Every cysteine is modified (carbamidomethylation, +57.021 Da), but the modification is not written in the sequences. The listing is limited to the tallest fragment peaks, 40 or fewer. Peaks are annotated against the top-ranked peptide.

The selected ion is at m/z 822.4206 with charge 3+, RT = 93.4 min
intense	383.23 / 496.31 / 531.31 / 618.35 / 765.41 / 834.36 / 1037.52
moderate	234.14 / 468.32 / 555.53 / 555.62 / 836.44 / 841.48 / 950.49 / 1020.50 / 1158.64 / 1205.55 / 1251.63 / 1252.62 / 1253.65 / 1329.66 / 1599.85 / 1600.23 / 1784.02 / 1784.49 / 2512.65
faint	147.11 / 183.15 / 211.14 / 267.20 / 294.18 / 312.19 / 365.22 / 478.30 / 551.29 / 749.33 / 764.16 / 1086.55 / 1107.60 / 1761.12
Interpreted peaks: 147.11 is y1 +K, 234.14 is y2 +S, 531.31 is y5 +PSI, 618.35 is y6 +S, 765.41 is y7 +F, 836.44 is y8 +A, 950.49 is y9 +N, 1037.52 is y10 +S, 1251.63 is y12 +DV, 211.14 is b2 +PL, 312.19 is b3 +T, 383.23 is b4 +A, 496.31 is b5 +L, 841.48 is b8 +PFT, 1329.66 is b13, 1020.50 is y10-NH3, 294.18 is b3-H2O, 365.22 is b4-H2O, 478.30 is b5-H2O, 183.15 is a2, 468.32 is a5, 1252.62 is y12 isotope
Top candidate: PLTALPFTTGSQDVSNAFSPSISK
How sure: 0.99
Modifications: none
Elemental formula: C110H173N27O37
Bonds covered: 15 of 23
Protein match: SEC23-interacting protein (SEC23IP, Q9Y6Y8)
Order taken from the database: P1-L2, P6-T8, T9-Q12, P20-I22

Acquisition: Taxon: Homo sapiens. Sample details: strain: NB4; material: cells; medium: RPMI-1640; method: label-free nanoLC-MS/MS, Q Exactive, Top10 HCD. Enzyme: trypsin. The fragments were produced by HCD.